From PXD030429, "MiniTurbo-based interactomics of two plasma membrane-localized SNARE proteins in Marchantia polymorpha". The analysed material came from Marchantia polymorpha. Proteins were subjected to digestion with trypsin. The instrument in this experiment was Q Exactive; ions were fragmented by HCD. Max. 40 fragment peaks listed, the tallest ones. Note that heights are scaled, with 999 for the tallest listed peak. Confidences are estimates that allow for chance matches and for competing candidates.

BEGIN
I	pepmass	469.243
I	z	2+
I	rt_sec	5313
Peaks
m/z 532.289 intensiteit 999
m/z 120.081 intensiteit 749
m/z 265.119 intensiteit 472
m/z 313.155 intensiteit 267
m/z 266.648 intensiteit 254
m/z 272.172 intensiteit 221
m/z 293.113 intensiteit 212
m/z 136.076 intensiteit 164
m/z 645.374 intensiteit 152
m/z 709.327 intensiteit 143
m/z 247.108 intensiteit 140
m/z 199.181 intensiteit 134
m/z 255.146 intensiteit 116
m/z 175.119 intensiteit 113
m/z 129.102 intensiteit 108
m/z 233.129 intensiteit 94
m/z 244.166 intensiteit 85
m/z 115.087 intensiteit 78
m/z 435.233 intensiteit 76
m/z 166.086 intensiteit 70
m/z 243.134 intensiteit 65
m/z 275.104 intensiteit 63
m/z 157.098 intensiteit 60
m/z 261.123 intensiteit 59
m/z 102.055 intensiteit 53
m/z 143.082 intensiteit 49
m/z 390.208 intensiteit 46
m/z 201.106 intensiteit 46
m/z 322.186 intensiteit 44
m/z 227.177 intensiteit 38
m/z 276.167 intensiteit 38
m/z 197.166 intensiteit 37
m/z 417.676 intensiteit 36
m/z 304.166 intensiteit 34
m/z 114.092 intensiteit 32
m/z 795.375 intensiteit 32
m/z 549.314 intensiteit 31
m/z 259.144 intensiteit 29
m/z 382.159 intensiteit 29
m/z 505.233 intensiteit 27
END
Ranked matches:
- EYLPYPR 99%
Modifications: none; Formula: C45H64N10O12; Calculated mass: 936.4705 Da; Bonds covered: 5 of 6; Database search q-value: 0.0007
Explained peaks: a1+ (102.055); imm(Y) (136.076); y1+ (175.119); int. PY-CO (233.129); y2-NH3+ (255.146); int. PY (261.123); a2+ (265.119); y4++ (266.648); y2+ (272.172); b2-H2O+ (275.104); b2+ (293.113); y3+ (435.233); y4+ (532.289); y5+ (645.374)